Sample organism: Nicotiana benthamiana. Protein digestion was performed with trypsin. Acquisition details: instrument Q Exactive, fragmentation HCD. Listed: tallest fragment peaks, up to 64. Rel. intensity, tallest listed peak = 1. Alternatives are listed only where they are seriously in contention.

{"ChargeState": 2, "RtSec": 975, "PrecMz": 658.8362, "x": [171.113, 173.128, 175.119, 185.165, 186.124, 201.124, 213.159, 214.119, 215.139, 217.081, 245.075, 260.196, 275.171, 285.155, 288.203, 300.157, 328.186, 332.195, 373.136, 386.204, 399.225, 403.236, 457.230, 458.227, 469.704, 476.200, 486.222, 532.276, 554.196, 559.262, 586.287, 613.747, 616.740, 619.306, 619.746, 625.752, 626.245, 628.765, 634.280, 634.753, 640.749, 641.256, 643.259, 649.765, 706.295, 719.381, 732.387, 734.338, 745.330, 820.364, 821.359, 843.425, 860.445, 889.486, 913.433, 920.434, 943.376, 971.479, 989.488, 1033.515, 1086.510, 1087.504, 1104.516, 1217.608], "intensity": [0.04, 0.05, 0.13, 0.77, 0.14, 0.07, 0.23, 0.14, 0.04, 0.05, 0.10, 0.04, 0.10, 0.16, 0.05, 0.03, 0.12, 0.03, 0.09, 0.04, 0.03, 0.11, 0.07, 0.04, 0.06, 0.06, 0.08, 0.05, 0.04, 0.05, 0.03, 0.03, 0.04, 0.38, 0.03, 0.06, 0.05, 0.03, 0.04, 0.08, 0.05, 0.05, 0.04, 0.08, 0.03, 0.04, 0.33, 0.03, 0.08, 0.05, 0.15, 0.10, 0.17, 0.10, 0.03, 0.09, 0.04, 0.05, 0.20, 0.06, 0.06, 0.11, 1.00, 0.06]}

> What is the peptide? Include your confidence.
#1 VIDEQLSEQGAK, almost certain, 99%

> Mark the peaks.
1104.516 is y10, 185.165 is a2, 619.306 is y6, 732.387 is y7, 213.159 is b2, 989.488 is y9, 860.445 is y8, 328.186 is b3, 1087.504 is y10-17, 403.236 is y4, 843.425 is y8-17, 245.075 is internal DE, 275.171 is y3, 373.136 is internal DEQ, 486.222 is internal IDEQ, 457.230 is b4, 201.124 is y2-17, 1086.510 is y10-18, 1217.608 is y11, 532.276 is y5, 217.081 is internal SE, 971.479 is y9-18, 458.227 is internal EQLS, 386.204 is y4-17

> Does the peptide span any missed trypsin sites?
It has none.

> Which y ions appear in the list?
y3, y4, y5, y6, y7, y8, y9, y10 and y11.

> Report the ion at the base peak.
The m/z 1104.516 peak is y10, meaning the last 10 residues (DEQLSEQGAK), charge 1+.